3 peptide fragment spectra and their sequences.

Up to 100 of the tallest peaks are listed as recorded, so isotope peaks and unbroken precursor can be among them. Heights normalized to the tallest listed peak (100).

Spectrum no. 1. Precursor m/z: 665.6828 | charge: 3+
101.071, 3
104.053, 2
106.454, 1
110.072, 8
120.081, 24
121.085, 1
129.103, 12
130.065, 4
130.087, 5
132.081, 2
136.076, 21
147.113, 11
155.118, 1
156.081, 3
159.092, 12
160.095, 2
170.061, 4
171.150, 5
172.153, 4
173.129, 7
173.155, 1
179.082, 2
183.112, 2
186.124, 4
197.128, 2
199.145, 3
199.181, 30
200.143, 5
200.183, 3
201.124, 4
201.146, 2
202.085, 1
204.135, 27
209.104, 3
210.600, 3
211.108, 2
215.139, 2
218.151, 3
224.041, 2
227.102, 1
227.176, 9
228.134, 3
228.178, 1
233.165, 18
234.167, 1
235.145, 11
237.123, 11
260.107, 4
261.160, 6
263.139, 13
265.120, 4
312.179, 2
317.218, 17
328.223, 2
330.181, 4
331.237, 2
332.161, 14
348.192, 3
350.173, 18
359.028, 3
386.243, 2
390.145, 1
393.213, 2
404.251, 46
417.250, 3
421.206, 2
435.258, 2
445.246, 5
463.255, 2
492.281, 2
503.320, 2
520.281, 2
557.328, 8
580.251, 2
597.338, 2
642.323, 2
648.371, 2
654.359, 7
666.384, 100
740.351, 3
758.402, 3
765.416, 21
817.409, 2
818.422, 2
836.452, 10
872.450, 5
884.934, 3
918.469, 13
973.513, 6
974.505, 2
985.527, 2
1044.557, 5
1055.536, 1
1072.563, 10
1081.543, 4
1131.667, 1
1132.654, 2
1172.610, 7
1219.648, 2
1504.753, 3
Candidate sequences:
* IITYGFQGAAHAPGWLHR 99%
Modified residues: none; Formula: C94H135N27O22; Mass error: -0.5 ppm; Share of listed intensity explained: 26%; Bonds covered: 9 of 17; Observed mass: 1994.027 Da; Order not shown by the fragments: G5-Q7, G8-A9, P13-L16, H17-R18
Ions assigned: 199.181: a2, 120.081: immonium F, 765.416: y6, 136.076: immonium Y, 159.092: immonium W, 836.452: y7, 227.176: b2, 110.072: immonium H, 1172.610: y11, 973.513: y8, 1044.557: y9, 200.183: a2 M+1, 1504.753: y14, 884.934: y16++, 101.071: immonium Q, 642.323: y12-NH3++, 312.179: y2, 328.223: b3, 160.095: immonium W M+1, 121.085: immonium F M+1, 228.178: b2 M+1

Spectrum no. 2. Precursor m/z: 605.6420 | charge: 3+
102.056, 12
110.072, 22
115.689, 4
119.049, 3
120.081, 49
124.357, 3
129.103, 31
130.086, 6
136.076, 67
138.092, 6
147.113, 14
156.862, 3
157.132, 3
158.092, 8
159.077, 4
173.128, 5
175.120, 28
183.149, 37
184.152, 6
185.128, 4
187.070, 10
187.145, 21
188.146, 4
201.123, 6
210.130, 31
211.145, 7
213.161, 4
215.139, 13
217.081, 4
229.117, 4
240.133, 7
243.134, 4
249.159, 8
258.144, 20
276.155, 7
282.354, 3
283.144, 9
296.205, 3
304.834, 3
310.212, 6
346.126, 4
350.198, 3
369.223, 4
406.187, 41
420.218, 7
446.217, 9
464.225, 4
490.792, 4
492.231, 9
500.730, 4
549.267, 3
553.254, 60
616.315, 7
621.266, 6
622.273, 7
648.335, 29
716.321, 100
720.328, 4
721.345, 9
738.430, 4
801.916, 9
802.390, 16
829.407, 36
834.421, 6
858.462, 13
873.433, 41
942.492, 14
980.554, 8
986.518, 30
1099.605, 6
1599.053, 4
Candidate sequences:
* KEGSTLGEALLYFGC[+71.0371]R 90%
Observed mass: 1813.904 Da
Ions assigned: 716.321: y5, 136.076: immonium Y, 553.254: y4, 120.081: immonium F, 873.433: b9, 406.187: y3, 829.407: y6, 986.518: b10, 648.335: y11-NH3++, 175.120: y1, 187.145: TL-CO internal, 258.144: b2, 802.390: b8, 942.492: y7, 215.139: TL internal, 102.056: immonium E, 187.070: EG internal, 158.092: y1-NH3, 240.133: b2-H2O, 1099.605: b11, 188.146: TL-CO internal M+1, 185.128: AL internal, 159.077: EG-CO internal, 157.132: AL-CO internal

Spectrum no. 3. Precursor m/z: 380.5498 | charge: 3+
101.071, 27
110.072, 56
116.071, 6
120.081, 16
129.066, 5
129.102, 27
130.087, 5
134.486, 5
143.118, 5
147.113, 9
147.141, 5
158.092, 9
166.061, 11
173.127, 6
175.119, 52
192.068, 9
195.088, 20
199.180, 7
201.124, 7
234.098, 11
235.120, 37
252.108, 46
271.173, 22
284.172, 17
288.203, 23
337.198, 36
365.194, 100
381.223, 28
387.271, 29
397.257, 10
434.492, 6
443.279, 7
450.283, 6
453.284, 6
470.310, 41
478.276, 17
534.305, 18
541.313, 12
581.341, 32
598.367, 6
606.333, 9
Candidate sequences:
* HGGILQM[Oxidation]VLR 99%
Modified residues: oxidation on M7; Formula: C49H86N16O13S; Mass error: -0.5 ppm; Share of listed intensity explained: 66%; Bonds covered: 8 of 9; Observed mass: 1138.628 Da; Order not shown by the fragments: H1-G2
Ions assigned: 365.194: b4, 110.072: immonium H, 175.119: y1, 252.108: b3, 470.310: y4-CH4SO, 337.198: a4, 387.271: y3, 101.071: immonium Q, 288.203: y2, 271.173: y2-NH3, 195.088: b2, 534.305: y4, 478.276: b5, 234.098: b3-H2O, 606.333: b6, 158.092: y1-NH3, 598.367: y5-CH4SO, 450.283: a5

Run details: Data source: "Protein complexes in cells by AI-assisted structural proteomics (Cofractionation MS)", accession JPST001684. This one is from Bacillus subtilis subsp. subtilis str. 168. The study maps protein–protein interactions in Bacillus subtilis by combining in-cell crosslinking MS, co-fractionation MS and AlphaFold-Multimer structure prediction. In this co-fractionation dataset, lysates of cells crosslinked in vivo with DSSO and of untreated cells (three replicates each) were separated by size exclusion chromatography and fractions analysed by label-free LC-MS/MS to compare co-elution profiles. The sample was digested using trypsin. Data acquired on Q Exactive.